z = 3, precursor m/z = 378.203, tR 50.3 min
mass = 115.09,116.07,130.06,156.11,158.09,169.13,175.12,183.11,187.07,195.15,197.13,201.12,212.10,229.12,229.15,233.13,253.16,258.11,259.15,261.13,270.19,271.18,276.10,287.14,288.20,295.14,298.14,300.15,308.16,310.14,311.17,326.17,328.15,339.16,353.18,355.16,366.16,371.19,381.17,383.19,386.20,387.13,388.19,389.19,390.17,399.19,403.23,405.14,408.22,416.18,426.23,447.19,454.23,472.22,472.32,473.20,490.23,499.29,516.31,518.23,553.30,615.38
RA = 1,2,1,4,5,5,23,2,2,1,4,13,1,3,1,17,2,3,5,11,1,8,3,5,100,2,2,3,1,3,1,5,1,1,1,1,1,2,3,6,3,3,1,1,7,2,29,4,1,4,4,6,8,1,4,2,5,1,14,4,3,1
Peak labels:
175.12  y1 +R
288.20  y2 +I
403.23  y3 +D
516.31  y4 +L
615.38  y5 +V
261.13  b2 +M(ox)L
390.17  b3 +E
447.19  b4 +G
518.23  b5 +A
158.09  y1-NH3
270.19  y2-H2O
271.18  y2-NH3
386.20  y3-NH3
499.29  y4-NH3
197.13  b2-CH4SO
326.17  b3-CH4SO
383.19  b4-CH4SO
454.23  b5-CH4SO
553.30  b6-CH4SO
233.13  a2
490.23  a5
187.07  int EG
201.12  int LD-CO
229.12  int LD
258.11  int EGA
300.15  int LEG
371.19  int LEGA
Assignment: M(ox)LEGAVLDIR [99%]
Modified residues: oxidation on M1
Molecular formula: C48H85N13O16S
Calculated mass: 1131.5958 Da
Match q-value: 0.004
Protein: Glutathione S-transferase class-mu 26 kDa isozyme (P08515)
Location: 94-103
Cleavage: one end was not made by the enzyme

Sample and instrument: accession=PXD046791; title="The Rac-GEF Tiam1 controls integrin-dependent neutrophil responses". The sample comes from Mus musculus. The sample: material: neutrophils; treatment: fMLP; bait GST-Rac1-G15A; extract: GST-Rac1-G15A pull-down, high-pH reversed-phase fractions. Proteolysis was carried out with trypsin. Spectra from Orbitrap Fusion Lumos, fragmentation method HCD.